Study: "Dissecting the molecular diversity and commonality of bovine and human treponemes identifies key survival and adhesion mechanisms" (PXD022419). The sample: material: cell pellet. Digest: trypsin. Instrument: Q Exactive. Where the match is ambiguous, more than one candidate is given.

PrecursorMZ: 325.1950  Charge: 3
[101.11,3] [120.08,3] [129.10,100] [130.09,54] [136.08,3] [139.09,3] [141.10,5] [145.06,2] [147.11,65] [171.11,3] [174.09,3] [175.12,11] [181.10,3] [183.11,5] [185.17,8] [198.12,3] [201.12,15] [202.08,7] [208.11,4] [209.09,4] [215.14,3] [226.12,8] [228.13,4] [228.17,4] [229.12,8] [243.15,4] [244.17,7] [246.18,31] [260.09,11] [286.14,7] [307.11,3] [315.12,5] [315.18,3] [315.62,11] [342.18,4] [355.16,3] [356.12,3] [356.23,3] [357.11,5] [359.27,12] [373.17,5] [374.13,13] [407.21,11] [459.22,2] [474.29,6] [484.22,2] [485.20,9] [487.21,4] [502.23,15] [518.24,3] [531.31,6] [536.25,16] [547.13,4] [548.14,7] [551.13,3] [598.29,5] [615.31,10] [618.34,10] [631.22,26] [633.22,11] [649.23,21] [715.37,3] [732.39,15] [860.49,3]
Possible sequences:
1) IKNSGDLVK [0.99]
PTMs: none | Chemical formula: C42H76N12O14 | Calculated monoisotopic mass: 972.5604 Da | Intensity explained: 56% | Bonds covered: 8 of 8 | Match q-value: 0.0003 | Protein match: AbgT transporter (HMPREF9195_01806, A0AA87NP02) | Precursor neutral mass: 972.563 Da | Order not fixed by the main ion series: none
What each peak is: 101.11 is imm. K; 129.10 is y1-H2O+; 130.09 is y1-NH3+; 147.11 is y1+; 228.17 is y2-H2O+; 246.18 is y2+; 260.09 is int. SGD; 286.14 is int. GDL; 356.23 is b3+; 359.27 is y3+; 373.17 is int. SGDL; 374.13 is int. NSGD; 474.29 is y4+; 531.31 is y5+; 598.29 is b6-NH3+; 615.31 is b6+; 618.34 is y6+; 715.37 is y7-NH3+; 732.39 is y7+; 860.49 is y8+